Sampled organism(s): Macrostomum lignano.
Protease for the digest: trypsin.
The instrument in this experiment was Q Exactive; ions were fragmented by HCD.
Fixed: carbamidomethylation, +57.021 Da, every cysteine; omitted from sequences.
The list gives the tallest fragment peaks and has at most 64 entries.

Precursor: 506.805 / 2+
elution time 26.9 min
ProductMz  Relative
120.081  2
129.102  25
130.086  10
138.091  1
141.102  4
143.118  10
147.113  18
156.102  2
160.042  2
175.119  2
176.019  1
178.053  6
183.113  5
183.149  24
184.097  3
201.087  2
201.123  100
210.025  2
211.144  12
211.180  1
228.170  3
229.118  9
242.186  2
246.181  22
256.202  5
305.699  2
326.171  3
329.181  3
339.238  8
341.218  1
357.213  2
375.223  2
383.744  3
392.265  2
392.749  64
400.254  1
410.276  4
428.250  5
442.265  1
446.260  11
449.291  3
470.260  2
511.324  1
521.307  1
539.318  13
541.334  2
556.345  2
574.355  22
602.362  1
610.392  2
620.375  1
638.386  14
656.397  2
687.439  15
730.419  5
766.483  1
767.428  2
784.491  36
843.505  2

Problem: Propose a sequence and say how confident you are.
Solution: DLPLKAEVK - 99%

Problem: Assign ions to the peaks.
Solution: 129.102 y1-H2O+; 130.086 y1-NH3+; 147.113 y1+; 183.149 int. LP-CO; 201.087 int. AE; 201.123 a2+; 211.144 int. LP; 228.170 y2-H2O+; 229.118 b2+; 242.186 int. LK; 246.181 y2+; 326.171 b3+; 329.181 int. KAE; 339.238 int. PLK; 357.213 y3-H2O+; 375.223 y3+; 383.744 y7-H2O++; 392.749 y7++; 410.276 int. PLKA; 428.250 y4-H2O+; 442.265 int. LKAE; 446.260 y4+; 449.291 y8++; 539.318 int. PLKAE; 556.345 y5-H2O+; 574.355 y5+; 610.392 a6+; 620.375 b6-H2O+; 638.386 b6+; 687.439 y6+; 766.483 y7-H2O+; 767.428 b7+; 784.491 y7+

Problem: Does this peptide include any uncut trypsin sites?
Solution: 1 missed: after K5.

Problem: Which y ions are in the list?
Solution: y1, y2, y3, y4, y5, y6, y7 and y8.

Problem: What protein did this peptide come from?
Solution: WSC domain-containing protein (BOX15_Mlig032065g1, A0A267G580), residues 42 to 50 (other genes whose proteins hold it: 4).